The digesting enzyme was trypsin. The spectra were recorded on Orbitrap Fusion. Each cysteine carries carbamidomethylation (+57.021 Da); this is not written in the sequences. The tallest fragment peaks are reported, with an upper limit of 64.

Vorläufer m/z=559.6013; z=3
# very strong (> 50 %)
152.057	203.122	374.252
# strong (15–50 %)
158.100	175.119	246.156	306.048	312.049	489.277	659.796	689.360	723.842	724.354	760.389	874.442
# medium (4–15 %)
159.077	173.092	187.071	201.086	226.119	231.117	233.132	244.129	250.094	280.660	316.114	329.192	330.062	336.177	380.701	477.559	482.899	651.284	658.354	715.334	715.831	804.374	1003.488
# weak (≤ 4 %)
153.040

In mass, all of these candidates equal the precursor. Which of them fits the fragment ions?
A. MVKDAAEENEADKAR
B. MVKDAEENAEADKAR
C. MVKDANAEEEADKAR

The answer is B.

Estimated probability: 99%
Labelled peaks: 159.077 [int. DA-28], 173.092 [int. AE-28], 175.119 [y1], 187.071 [int. DA], 201.086 [int. AE], 203.122 [a2], 231.117 [b2], 244.129 [int. KD], 246.156 [y2], 280.660 [y5^2], 316.114 [int. DAE], 336.177 [y6-18^2], 374.252 [y3], 380.701 [y7^2], 482.899 [y13^3], 489.277 [y4], 651.284 [y12-17^2], 659.796 [y12^2], 689.360 [y6], 715.334 [y13-17^2], 715.831 [y13-17^2+i], 723.842 [y13^2], 760.389 [y7], 874.442 [y8], 1003.488 [y9]